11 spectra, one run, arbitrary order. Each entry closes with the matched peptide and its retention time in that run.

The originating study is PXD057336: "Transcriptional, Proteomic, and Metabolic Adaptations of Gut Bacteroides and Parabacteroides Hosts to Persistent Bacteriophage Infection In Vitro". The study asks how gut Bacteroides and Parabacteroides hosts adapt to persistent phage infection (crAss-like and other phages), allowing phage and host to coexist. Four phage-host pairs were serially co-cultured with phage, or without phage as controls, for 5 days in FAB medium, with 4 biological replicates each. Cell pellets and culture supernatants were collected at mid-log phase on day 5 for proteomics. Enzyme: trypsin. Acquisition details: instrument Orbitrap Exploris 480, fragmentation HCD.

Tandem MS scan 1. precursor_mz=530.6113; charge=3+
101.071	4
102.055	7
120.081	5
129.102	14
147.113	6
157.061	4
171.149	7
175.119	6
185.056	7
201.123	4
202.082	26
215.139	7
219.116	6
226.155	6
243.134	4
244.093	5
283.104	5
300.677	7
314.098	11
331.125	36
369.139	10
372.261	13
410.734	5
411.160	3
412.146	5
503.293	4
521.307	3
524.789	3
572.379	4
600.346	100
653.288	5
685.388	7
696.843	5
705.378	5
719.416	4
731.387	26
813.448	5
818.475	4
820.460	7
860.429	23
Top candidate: QGNEIEVTM[Oxidation]TVPKK
Certainty: 99%
Other possibilities: n/a
Peak labels: y1 = 147.11; y3 = 372.26; y5 = 572.38; y6 = 719.42; y7 = 820.46; y7++ = 410.73; y9++ = 524.79; y13++ = 731.39; y1-H2O = 129.10; b3-NH3 = 283.10; b4-H2O = 411.16; b4-NH3 = 412.15; b6-H2O = 653.29; a1 = 101.07; immonium E = 102.06
Probably co-isolated: SNEMPSQLR (2+), giving y1 = 175.12; b2 = 202.08; b3 = 331.13; y4 = 503.29; y5 = 600.35; y7 = 860.43
Retention time: 43.0 min

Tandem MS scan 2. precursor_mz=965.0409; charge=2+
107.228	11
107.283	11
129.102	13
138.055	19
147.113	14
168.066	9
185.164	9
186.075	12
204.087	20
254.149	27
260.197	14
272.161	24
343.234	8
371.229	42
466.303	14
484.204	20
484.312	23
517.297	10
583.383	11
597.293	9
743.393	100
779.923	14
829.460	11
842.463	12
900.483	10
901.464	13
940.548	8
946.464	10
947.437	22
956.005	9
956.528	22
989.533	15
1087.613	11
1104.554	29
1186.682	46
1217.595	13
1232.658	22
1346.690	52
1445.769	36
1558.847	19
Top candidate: ASIVLVNKDFVPEQEIK
Certainty: 99%
Other possibilities: n/a
Peak labels: y1 = 147.11; y2 = 260.20; y4 = 517.30; y6 = 743.39; y7 = 842.46; y8 = 989.53; y9 = 1104.55; y10 = 1232.66; y11 = 1346.69; y12 = 1445.77; y13 = 1558.85; y13++ = 779.92; y14++ = 829.46; b3 = 272.16; b4 = 371.23; b5 = 484.31; b6 = 583.38; b9 = 940.55; b10 = 1087.61; b11 = 1186.68; y1-H2O = 129.10; b3-H2O = 254.15; b5-H2O = 466.30; a4 = 343.23; precursor-NH3++ = 956.53; internal PEQE = 484.20
Retention time: 74.5 min

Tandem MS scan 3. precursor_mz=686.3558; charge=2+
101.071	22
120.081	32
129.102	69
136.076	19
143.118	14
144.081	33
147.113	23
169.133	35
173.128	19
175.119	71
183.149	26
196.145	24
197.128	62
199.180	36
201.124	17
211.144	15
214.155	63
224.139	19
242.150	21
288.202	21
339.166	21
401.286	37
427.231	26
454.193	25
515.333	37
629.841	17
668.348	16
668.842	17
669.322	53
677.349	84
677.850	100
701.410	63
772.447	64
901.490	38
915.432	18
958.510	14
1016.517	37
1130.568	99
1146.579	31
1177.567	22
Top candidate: QLNDEAWNLLR
Certainty: 99%
Other possibilities: n/a
Peak labels: y1 = 175.12; y2 = 288.20; y3 = 401.29; y4 = 515.33; y5 = 701.41; y6 = 772.45; y7 = 901.49; y8 = 1016.52; y9 = 1130.57; b2 = 242.15; b2-H2O = 224.14; b3-NH3 = 339.17; b4-NH3 = 454.19; a1 = 101.07; a2 = 214.16; precursor-H2O++ = 677.35; precursor-H2O++ isotope = 677.85
Retention time: 84.2 min

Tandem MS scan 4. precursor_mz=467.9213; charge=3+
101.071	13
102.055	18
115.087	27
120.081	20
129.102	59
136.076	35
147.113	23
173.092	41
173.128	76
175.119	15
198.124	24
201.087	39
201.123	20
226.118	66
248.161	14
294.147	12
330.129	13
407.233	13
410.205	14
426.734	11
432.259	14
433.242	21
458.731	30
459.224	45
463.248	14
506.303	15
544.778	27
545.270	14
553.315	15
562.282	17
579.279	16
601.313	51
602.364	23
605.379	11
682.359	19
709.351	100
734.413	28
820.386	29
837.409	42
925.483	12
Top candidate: SILYDKELQHR
Certainty: 99%
Other possibilities: n/a
Peak labels: y1 = 175.12; y4 = 553.32; y5 = 682.36; y7 = 925.48; y7++ = 463.25; y8++ = 544.78; y9++ = 601.31; b2 = 201.12; a2 = 173.13; immonium Q = 101.07; immonium E = 102.06; immonium Y = 136.08
Retention time: 43.5 min

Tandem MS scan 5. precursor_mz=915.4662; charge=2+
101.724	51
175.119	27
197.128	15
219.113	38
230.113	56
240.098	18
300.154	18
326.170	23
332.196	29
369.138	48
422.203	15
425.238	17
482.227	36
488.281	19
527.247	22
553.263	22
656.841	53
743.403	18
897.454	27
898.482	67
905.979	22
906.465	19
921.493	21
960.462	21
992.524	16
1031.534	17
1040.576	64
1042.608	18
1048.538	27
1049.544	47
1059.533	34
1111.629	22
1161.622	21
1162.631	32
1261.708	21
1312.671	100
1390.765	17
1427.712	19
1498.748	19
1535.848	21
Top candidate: AFIADPGVVDELDEIAR
Certainty: 99%
Other possibilities: n/a
Peak labels: y1 = 175.12; y4 = 488.28; y8 = 960.46; y9 = 1059.53; y12 = 1312.67; y12++ = 656.84; y13 = 1427.71; y14 = 1498.75; b2 = 219.11; b3 = 332.20; precursor-H2O++ = 906.47; internal IAD = 300.15
Retention time: 92.5 min

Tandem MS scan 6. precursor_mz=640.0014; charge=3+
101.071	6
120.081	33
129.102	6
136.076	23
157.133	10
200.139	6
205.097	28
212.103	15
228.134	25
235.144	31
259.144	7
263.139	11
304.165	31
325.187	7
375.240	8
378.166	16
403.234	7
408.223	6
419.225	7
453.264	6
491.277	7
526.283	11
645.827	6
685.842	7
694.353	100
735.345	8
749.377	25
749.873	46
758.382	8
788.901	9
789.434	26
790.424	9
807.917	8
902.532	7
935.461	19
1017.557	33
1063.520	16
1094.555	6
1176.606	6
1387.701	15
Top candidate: FGVVQPNIQSLEDKMGR
Certainty: 99%
Other possibilities: n/a
Peak labels: y4 = 491.28; y6 = 735.35; y8 = 935.46; y9 = 1063.52; y10 = 1176.61; y11++ = 645.83; y12 = 1387.70; y12++ = 694.35; y13++ = 758.38; y14++ = 807.92; b2 = 205.10; b3 = 304.17; b4 = 403.23; y12-NH3++ = 685.84; y13-H2O++ = 749.38; y13-NH3++ = 749.87; a4 = 375.24; internal VQ-CO = 200.14; internal PN = 212.10; internal VQ = 228.13; internal VQP = 325.19; immonium Q = 101.07; immonium F = 120.08
Retention time: 77.7 min

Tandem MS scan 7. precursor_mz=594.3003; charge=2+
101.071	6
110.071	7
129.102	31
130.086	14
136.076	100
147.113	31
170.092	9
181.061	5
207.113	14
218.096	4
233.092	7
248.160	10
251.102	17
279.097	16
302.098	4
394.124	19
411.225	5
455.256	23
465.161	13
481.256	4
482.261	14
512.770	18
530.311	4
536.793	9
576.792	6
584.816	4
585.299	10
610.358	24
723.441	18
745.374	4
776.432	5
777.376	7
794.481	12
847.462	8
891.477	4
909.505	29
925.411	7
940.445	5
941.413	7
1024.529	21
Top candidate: YDDAIKAYTK
Certainty: 99%
Other possibilities: n/a
Peak labels: y1 = 147.11; y2 = 248.16; y3 = 411.23; y4 = 482.26; y5 = 610.36; y6 = 723.44; y7 = 794.48; y8 = 909.51; y8++ = 455.26; y9 = 1024.53; y9++ = 512.77; b2 = 279.10; b3 = 394.12; b4 = 465.16; b7 = 777.38; b8 = 940.45; y1-H2O = 129.10; y1-NH3 = 130.09; a2 = 251.10; precursor-H2O++ = 585.30; internal DDA = 302.10; immonium Y = 136.08
Retention time: 42.6 min

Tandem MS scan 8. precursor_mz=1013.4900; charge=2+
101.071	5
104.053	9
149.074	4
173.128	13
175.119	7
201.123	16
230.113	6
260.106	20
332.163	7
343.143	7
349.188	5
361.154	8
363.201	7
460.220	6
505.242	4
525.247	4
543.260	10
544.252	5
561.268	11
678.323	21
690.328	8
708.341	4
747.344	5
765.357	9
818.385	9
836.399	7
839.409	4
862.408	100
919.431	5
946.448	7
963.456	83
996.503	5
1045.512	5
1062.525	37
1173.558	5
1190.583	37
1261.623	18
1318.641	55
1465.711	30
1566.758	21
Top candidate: SIMQTFGAQVTPSPSMSTR
Certainty: 99%
Other possibilities: n/a
Peak labels: y1 = 175.12; y3 = 363.20; y6 = 678.32; y8 = 862.41; y9 = 963.46; y10 = 1062.53; y11 = 1190.58; y13 = 1318.64; y14 = 1465.71; y15 = 1566.76; b2 = 201.12; b3 = 332.16; b4 = 460.22; b5 = 561.27; b6 = 708.34; b7 = 765.36; b8 = 836.40; b12 = 1261.62; y11-NH3 = 1173.56; b5-H2O = 543.26; b6-H2O = 690.33; b7-H2O = 747.34; b8-H2O = 818.39; b9-H2O = 946.45; b10-H2O = 1045.51; a2 = 173.13; internal QT = 230.11; internal MQ = 260.11; internal MQT-H2O = 343.14; internal MQT = 361.15; immonium Q = 101.07; immonium M = 104.05
Retention time: 79.0 min

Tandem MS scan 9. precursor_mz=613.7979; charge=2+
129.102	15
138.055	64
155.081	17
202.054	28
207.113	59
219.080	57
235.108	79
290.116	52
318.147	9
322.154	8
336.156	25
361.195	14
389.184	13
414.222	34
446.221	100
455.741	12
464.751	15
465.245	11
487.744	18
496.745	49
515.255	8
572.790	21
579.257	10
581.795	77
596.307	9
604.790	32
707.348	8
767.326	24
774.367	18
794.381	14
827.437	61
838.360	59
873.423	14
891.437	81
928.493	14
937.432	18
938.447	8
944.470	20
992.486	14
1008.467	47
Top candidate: SFTPSKQEM[Oxidation]R
Certainty: 99%
Other possibilities: n/a
Peak labels: y2 = 322.15; y4 = 579.26; y5 = 707.35; y6 = 794.38; y7 = 891.44; y7++ = 446.22; y8 = 992.49; y8++ = 496.75; b2 = 235.11; b3 = 336.16; y4-CH4SO = 515.26; y6-NH3++ = 389.18; y7-CH4SO = 827.44; y7-H2O = 873.42; y7-CH4SO++ = 414.22; y8-H2O++ = 487.74; b3-H2O = 318.15; a2 = 207.11; precursor-CH4SO++ = 581.80; precursor-H2O++ = 604.79
Probably co-isolated: AM[Oxidation]AVASEQEM[Oxidation]K (2+), giving b2 = 219.08; b3 = 290.12; y6 = 767.33; y7 = 838.36; y8 = 937.43; y9 = 1008.47
Retention time: 32.8 min

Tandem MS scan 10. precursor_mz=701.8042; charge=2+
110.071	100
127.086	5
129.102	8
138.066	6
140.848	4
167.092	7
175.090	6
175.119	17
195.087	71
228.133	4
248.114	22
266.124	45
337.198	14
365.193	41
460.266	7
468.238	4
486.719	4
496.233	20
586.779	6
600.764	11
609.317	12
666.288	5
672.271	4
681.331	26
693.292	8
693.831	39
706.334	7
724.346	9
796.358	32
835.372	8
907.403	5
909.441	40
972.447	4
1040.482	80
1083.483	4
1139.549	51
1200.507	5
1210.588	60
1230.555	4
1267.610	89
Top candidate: AMNGGHEMDWVR
Certainty: 99%
Other possibilities: n/a
Peak labels: y1 = 175.12; y3 = 460.27; y5 = 706.33; y6 = 835.37; y7 = 972.45; y7++ = 486.72; y10 = 1200.51; y10++ = 600.76; y11++ = 666.29; a2 = 175.09; precursor-NH3++ = 693.29; immonium H = 110.07
Retention time: 49.8 min

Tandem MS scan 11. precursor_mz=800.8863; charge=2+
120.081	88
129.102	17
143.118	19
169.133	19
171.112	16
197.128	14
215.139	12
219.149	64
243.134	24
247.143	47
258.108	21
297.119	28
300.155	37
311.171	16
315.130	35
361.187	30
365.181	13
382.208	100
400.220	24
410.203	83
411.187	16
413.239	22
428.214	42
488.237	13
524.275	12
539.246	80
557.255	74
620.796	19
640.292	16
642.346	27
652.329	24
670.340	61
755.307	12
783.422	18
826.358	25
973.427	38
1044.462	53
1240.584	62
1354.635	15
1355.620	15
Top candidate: FVNPVAFADYTNDK
Certainty: 99%
Other possibilities: n/a
Peak labels: y5 = 640.29; y7 = 826.36; y8 = 973.43; y9 = 1044.46; y11 = 1240.58; y11++ = 620.80; y12 = 1354.64; b2 = 247.14; b3 = 361.19; y1-H2O = 129.10; a2 = 219.15; internal VNP = 311.17; internal NPVA = 382.21; immonium F = 120.08
Retention time: 83.8 min